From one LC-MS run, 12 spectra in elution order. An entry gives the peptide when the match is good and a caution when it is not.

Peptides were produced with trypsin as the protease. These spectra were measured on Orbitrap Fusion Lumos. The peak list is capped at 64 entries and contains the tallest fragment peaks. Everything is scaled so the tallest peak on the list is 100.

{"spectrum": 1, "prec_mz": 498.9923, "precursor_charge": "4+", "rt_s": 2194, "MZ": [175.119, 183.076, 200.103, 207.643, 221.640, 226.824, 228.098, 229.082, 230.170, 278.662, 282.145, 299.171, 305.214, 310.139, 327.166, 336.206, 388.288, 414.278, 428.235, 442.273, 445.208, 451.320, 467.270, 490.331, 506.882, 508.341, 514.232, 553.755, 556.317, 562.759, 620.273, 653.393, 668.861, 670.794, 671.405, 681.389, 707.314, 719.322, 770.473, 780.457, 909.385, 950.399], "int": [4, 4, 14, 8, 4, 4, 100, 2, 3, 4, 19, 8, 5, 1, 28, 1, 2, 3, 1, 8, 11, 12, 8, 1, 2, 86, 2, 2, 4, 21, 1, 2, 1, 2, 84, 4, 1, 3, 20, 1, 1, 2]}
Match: [TMTpro]-HNPTDPTW[Oxidation]YDRDR, 0.40
Observed mass: 1991.940 Da
Peak assignments: {"175.119": "y1", "221.640": "b1++", "278.662": "b2++", "305.214": "tag ion", "414.278": "a1", "428.235": "y3-H2O", "442.273": "b1", "514.232": "y7++", "553.755": "y8-H2O++", "556.317": "b2", "562.759": "y8++", "620.273": "y9++", "670.794": "y10++", "707.314": "y5-NH3", "719.322": "y11++", "909.385": "y6-NH3"}

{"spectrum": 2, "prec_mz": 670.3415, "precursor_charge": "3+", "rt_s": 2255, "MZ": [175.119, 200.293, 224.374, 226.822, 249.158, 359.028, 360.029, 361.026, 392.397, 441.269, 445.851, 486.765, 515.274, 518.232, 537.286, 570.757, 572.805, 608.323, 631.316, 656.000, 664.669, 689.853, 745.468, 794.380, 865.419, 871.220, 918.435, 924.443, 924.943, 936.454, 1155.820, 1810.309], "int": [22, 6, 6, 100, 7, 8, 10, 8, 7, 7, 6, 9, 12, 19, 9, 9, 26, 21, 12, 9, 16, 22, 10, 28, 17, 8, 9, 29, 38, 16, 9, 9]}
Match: [TMTpro]-RT[Dehydrated]DAQNTAAYIGNGDR, 0.20; alternatively [TMTpro]-RTD[Dehydrated]AQNTAAYIGNGDR, 0.15
Observed mass: 2008.003 Da
Peak assignments (first sequence): {"175.119": "y1", "486.765": "b6++", "518.232": "y5", "537.286": "b7++", "572.805": "b8++", "608.323": "b9++", "631.316": "y6", "664.669": "prec-NH3+++", "689.853": "b10++", "794.380": "y7", "865.419": "y8", "918.435": "y9-H2O", "936.454": "y9"}

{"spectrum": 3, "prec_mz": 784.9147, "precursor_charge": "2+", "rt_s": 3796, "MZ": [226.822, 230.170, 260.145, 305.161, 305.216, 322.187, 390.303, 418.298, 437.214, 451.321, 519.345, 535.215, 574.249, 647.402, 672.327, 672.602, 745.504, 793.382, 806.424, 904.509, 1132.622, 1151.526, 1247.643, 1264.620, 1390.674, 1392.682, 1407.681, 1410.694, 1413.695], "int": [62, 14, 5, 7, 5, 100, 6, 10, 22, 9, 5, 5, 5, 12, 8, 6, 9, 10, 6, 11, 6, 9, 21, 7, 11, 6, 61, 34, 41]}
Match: [TMTpro]-LTQEQLDN[Deamidated]FR, 0.99
Monoisotopic mass: 1567.8167 Da
Bonds covered: 7 of 9
Observed mass: 1567.815 Da
Peak assignments: {"305.161": "y2-NH3", "305.216": "tag ion", "322.187": "y2", "390.303": "a1", "418.298": "b1", "437.214": "y3", "519.345": "b2", "535.215": "y4-NH3", "647.402": "b3", "793.382": "y6", "904.509": "b5", "1132.622": "b7", "1151.526": "y9", "1247.643": "b8"}

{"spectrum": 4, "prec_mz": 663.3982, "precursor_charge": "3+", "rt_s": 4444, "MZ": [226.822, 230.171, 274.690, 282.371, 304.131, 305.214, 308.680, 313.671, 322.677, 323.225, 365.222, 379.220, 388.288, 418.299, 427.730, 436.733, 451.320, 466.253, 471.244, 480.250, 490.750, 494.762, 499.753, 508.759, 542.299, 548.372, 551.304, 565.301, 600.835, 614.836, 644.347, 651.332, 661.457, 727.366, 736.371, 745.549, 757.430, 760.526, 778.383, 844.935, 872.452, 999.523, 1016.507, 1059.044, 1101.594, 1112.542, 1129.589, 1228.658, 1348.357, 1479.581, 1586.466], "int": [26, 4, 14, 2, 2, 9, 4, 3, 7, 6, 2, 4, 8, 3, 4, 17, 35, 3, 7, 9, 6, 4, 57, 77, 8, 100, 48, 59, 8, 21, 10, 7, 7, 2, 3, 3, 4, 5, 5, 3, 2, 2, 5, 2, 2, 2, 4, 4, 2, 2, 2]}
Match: [TMTpro]-W[Oxidation]HLDSGLVVIPK[TMTpro], 0.65; alternatively [TMTpro]-WH[Oxidation]LDSGLVVIPK[TMTpro], 0.10
Observed mass: 1987.173 Da
Peak assignments (first sequence): {"274.690": "y2++", "305.214": "tag ion", "313.671": "b2-H2O++", "322.677": "b2++", "379.220": "b3++", "427.730": "b4-H2O++", "436.733": "b4++", "451.320": "y1", "471.244": "b5-H2O++", "480.250": "b5++", "499.753": "b6-H2O++", "508.759": "b6++", "548.372": "y2", "565.301": "b7++", "614.836": "b8++", "644.347": "b2", "661.457": "y3", "757.430": "b3", "760.526": "y4", "872.452": "b4", "1016.507": "b6", "1101.594": "a7", "1129.589": "b7", "1228.658": "b8"}

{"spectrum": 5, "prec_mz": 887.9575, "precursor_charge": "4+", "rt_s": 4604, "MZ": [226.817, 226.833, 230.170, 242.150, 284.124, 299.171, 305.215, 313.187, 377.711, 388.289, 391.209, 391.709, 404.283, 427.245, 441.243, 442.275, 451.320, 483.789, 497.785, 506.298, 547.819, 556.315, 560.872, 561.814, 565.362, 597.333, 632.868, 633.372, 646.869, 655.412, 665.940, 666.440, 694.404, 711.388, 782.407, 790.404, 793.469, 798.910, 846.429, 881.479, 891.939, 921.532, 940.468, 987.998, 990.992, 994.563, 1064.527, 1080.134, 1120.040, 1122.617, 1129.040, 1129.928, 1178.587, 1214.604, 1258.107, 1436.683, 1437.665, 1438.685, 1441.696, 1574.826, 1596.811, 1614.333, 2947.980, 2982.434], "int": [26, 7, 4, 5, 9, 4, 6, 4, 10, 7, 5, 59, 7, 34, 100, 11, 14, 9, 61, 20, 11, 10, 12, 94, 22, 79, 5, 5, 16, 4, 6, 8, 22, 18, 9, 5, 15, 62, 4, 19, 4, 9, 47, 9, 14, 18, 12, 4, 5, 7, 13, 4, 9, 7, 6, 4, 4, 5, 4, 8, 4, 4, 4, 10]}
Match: [TMTpro]-HGGPEVLQAVEFTPADPAENEIQVENK[TMTpro] + a sodium ion in place of a proton (+21.982 Da) (site open), 0.90
Observed mass: 3547.801 Da
Peak assignments: {"242.150": "int(LQ)", "284.124": "int(GPE)", "299.171": "int(QAV)", "305.215": "tag ion", "313.187": "int(LQA)", "391.709": "b5++", "441.243": "b6++", "442.275": "b1", "451.320": "y1", "497.785": "b7++", "556.315": "b3", "561.814": "b8++", "565.362": "y2", "597.333": "b9++", "646.869": "b10++", "694.404": "y3", "711.388": "b11++", "782.407": "b5", "790.404": "y11-NH3++", "793.469": "y4", "798.910": "y11++", "881.479": "b6", "891.939": "y13++", "921.532": "y5", "940.468": "y14++", "990.992": "y15++", "994.563": "b7", "1064.527": "y16++", "1120.040": "y17-H2O++", "1122.617": "b8", "1129.040": "y17++", "1178.587": "y18++", "1258.107": "b21++", "1596.811": "y11"}

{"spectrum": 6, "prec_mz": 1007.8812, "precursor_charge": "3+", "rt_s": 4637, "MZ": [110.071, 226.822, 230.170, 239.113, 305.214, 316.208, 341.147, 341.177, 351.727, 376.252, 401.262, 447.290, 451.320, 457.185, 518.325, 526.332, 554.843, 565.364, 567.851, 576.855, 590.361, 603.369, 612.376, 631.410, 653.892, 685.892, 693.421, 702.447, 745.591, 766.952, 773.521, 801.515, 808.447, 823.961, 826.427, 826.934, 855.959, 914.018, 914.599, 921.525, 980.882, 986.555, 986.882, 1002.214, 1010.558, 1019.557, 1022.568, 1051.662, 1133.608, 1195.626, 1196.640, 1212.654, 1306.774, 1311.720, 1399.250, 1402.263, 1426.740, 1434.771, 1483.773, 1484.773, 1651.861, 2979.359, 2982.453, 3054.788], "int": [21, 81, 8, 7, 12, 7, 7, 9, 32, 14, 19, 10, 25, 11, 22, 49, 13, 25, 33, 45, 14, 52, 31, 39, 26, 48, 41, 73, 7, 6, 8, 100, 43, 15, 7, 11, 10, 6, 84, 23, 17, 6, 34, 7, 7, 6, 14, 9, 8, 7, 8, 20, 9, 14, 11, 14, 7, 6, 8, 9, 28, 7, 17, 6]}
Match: [TMTpro]-AAAIAVIHTAM[Oxidation]PAGDVW[Trp->Kynurenin]TIDQNK[TMTpro], 0.90
Monoisotopic mass: 3020.6250 Da
Bonds covered: 20 of 22
Observed mass: 3020.622 Da
Peak assignments: {"110.071": "H immonium", "239.113": "int(HT)", "305.214": "tag ion", "341.147": "int(PAGD)", "376.252": "b1", "447.290": "b2", "451.320": "y1", "457.185": "int(HTAM[Oxidation])", "518.325": "b3", "526.332": "b8++", "565.364": "y2", "567.851": "b9-H2O++", "576.855": "b9++", "603.369": "b10-H2O++", "612.376": "b10++", "631.410": "b4", "685.892": "b11++", "693.421": "y3", "702.447": "b5", "773.521": "a6", "801.515": "b6", "808.447": "y4", "826.427": "y12++", "826.934": "y12++ isotope", "855.959": "b15++", "914.599": "b7", "921.525": "y5", "986.555": "prec-CH4SO+++", "1002.214": "prec-NH3+++", "1051.662": "b8", "1195.626": "y7-NH3", "1196.640": "y7-NH3 isotope", "1212.654": "y7", "1306.774": "b11-CH4SO", "1311.720": "y8", "1426.740": "y9", "1483.773": "y10", "1484.773": "y10 isotope", "1651.861": "y12"}

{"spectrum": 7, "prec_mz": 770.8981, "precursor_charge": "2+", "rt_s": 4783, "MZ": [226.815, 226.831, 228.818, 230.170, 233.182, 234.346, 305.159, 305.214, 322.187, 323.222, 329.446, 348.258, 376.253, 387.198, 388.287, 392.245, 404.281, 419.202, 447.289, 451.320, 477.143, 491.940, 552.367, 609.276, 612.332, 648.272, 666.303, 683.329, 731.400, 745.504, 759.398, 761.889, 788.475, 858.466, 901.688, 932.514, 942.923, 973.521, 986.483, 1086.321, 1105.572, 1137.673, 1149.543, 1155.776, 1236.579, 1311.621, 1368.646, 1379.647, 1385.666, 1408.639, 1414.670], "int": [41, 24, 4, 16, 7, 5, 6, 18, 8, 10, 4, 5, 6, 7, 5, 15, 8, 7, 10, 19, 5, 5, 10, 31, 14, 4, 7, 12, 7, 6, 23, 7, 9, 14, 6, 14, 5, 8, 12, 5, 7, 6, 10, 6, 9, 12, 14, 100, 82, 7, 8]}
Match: [TMTpro]-SYGFVGW[Trp->Kynurenin]NFR, 0.90
Monoisotopic mass: 1539.7795 Da
Bonds covered: 7 of 9
Observed mass: 1539.782 Da
Peak assignments: {"305.159": "y2-NH3", "305.214": "tag ion", "322.187": "y2", "392.245": "b1", "419.202": "y3-NH3", "609.276": "y4-NH3", "612.332": "b3", "666.303": "y5-NH3", "683.329": "y5", "731.400": "a4", "759.398": "b4", "761.889": "prec-H2O++", "858.466": "b5", "986.483": "y8", "1105.572": "b7", "1149.543": "y9"}

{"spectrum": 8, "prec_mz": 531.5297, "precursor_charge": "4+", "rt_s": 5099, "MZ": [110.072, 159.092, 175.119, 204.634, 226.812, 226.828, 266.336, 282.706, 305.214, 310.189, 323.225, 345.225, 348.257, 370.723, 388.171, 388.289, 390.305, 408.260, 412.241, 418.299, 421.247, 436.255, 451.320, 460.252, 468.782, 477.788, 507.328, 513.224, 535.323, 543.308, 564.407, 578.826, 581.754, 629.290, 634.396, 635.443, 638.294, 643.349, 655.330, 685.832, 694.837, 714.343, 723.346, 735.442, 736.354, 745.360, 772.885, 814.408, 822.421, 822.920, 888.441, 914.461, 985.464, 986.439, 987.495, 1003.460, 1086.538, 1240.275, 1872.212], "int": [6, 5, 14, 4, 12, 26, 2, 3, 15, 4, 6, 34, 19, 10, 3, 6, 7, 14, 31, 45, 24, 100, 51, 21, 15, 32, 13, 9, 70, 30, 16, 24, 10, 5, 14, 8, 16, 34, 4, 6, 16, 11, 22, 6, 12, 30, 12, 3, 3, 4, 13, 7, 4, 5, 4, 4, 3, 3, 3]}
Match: [TMTpro]-MVVTLIHPIAMDDGLR with a calcium ion in place of two protons (+37.947 Da) (unlocalised), 0.90
Observed mass: 2122.090 Da
Peak assignments: {"110.072": "H immonium", "175.119": "y1", "305.214": "tag ion", "345.225": "y3", "388.171": "y10+++", "408.260": "a1", "436.255": "b1", "460.252": "y4", "507.328": "a2", "513.224": "y9++", "535.323": "b2", "581.754": "y10++", "629.290": "y11-H2O++", "634.396": "b3", "638.294": "y11++", "685.832": "y12-H2O++", "694.837": "y12++", "735.442": "b4", "736.354": "y13-H2O++", "745.360": "y13++"}

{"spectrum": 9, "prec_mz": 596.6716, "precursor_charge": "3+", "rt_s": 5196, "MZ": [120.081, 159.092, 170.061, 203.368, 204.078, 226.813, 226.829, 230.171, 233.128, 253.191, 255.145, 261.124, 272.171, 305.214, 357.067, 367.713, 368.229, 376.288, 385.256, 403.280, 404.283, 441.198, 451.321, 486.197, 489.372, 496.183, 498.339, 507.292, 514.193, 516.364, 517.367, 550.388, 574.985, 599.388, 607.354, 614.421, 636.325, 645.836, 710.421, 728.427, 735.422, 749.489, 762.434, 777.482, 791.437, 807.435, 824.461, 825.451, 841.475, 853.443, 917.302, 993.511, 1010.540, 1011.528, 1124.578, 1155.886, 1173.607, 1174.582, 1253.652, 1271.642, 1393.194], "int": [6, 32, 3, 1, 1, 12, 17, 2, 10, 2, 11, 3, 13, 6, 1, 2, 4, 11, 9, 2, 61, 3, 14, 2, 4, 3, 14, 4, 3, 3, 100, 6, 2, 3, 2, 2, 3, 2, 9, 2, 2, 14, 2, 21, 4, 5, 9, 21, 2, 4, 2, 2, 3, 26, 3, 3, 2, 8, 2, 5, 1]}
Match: [TMTpro]-VIPYWN[Ammonia-loss]ETILPR, 0.75
Observed mass: 1786.993 Da
Peak assignments: {"159.092": "W immonium", "233.128": "int(PY-CO)", "255.145": "y2-NH3", "261.124": "int(PY)", "272.171": "y2", "305.214": "tag ion", "368.229": "y3-NH3", "376.288": "a1", "385.256": "y3", "404.283": "b1", "441.198": "int(N[Ammonia-loss]ETI)", "489.372": "a2", "498.339": "y4", "514.193": "int(WN[Ammonia-loss]ET)", "517.367": "b2", "599.388": "y5", "614.421": "b3", "636.325": "y10++", "710.421": "y6-H2O", "728.427": "y6", "749.489": "a4", "777.482": "b4", "807.435": "y7-H2O", "825.451": "y7", "993.511": "y8-H2O", "1011.528": "y8", "1174.582": "y9", "1271.642": "y10"}

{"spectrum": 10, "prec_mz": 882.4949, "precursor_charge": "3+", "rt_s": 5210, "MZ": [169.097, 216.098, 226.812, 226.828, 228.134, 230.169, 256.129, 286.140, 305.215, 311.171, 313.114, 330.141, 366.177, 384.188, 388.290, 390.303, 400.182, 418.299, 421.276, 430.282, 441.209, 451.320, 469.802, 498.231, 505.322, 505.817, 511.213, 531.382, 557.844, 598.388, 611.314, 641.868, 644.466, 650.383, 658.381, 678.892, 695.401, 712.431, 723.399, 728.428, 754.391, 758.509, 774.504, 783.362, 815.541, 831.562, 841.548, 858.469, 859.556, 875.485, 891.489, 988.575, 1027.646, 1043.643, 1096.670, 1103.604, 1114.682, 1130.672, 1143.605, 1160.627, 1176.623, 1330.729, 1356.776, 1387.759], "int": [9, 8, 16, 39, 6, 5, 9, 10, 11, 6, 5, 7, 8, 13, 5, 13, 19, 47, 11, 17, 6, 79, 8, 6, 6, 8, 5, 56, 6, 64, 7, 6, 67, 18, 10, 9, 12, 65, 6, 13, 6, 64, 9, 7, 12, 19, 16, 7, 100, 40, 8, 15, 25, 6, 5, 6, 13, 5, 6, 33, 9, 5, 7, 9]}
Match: not identified
Observed mass: 2644.463 Da

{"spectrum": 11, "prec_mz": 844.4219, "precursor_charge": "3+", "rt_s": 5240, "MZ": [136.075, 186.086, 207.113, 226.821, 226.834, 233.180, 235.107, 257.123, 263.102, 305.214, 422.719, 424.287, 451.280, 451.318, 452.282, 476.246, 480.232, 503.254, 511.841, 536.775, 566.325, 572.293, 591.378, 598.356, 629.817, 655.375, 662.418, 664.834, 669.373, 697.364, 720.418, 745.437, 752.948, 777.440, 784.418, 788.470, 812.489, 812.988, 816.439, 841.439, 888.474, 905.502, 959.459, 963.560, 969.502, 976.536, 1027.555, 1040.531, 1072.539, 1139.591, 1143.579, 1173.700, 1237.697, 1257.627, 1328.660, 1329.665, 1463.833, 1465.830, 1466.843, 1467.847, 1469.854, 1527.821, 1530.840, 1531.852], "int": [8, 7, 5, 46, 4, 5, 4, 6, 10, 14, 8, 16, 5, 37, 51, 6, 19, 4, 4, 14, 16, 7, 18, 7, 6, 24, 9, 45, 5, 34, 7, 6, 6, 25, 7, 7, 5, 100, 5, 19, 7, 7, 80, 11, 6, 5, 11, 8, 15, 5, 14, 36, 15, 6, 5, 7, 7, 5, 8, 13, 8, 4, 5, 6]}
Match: [TMTpro]-FNMFDLANAYAQGEGM[Oxidation]K[TMTpro], 0.99
Monoisotopic mass: 2530.2482 Da
Bonds covered: 15 of 16
Observed mass: 2530.244 Da
Specificity: one end was not made by the enzyme
Peak assignments: {"136.075": "Y immonium", "257.123": "int(ANA)", "305.214": "tag ion", "424.287": "a1", "451.318": "y1", "452.282": "b1", "476.246": "y6-H2O++", "566.325": "b2", "591.378": "y3-CH4SO", "598.356": "y2", "655.375": "y3", "669.373": "a3", "697.364": "b3", "720.418": "y4-CH4SO", "777.440": "y5-CH4SO", "784.418": "y4", "841.439": "y5", "905.502": "y6-CH4SO", "959.459": "b5", "969.502": "y6", "976.536": "y7-CH4SO", "1040.531": "y7", "1072.539": "b6", "1143.579": "b7", "1257.627": "b8", "1328.660": "b9", "1329.665": "b9 isotope"}

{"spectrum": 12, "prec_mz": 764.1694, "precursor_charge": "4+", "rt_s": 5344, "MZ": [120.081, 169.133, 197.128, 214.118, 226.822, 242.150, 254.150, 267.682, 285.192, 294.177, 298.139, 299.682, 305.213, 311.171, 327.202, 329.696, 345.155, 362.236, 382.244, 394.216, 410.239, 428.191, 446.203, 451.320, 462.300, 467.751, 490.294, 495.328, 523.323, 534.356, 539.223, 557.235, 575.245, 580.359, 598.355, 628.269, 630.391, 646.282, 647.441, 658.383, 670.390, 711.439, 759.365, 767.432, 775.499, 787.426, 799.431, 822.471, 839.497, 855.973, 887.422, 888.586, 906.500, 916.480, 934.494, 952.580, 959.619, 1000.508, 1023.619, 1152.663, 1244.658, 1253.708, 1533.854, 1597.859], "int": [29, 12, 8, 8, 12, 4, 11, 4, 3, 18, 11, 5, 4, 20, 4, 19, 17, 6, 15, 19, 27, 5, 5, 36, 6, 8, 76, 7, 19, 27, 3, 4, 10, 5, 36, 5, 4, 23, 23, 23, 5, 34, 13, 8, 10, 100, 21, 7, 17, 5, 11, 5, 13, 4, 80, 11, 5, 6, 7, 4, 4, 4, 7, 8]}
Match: [TMTpro]-GQPAEFPVGGVIPGW[Trp->Kynurenin]TEALQLM[Oxidation]K[TMTpro], 0.85
Monoisotopic mass: 3052.6553 Da
Bonds covered: 16 of 22
Observed mass: 3052.648 Da
Peak assignments: {"120.081": "F immonium", "169.133": "int(PV-CO)", "197.128": "int(PV)", "214.118": "int(VGG)", "242.150": "int(LQ)", "254.150": "int(PVG)", "267.682": "y2-CH4SO++", "298.139": "int(PAE)", "299.682": "y2++", "305.213": "tag ion", "311.171": "int(PVGG)", "327.202": "int(GGVI)", "345.155": "int(PGW[Trp->Kynurenin])", "362.236": "b1", "410.239": "int(PVGGV)", "446.203": "int(PGW[Trp->Kynurenin]T)", "451.320": "y1", "462.300": "a2", "490.294": "b2", "523.323": "int(PVGGVI)", "534.356": "y2-CH4SO", "575.245": "int(PGW[Trp->Kynurenin]TE)", "598.355": "y2", "630.391": "a4", "646.282": "int(PGW[Trp->Kynurenin]TEA)", "647.441": "y3-CH4SO", "658.383": "b4", "711.439": "y3", "767.432": "y11-CH4SO++", "775.499": "y4-CH4SO", "787.426": "b5", "799.431": "y11++", "822.471": "y4-NH3", "839.497": "y4", "855.973": "y12++", "888.586": "y5-CH4SO", "906.500": "a6", "916.480": "b6-H2O", "934.494": "b6", "952.580": "y5", "959.619": "y6-CH4SO", "1023.619": "y6", "1152.663": "y7", "1244.658": "b10", "1253.708": "y8", "1533.854": "y11-CH4SO", "1597.859": "y11"}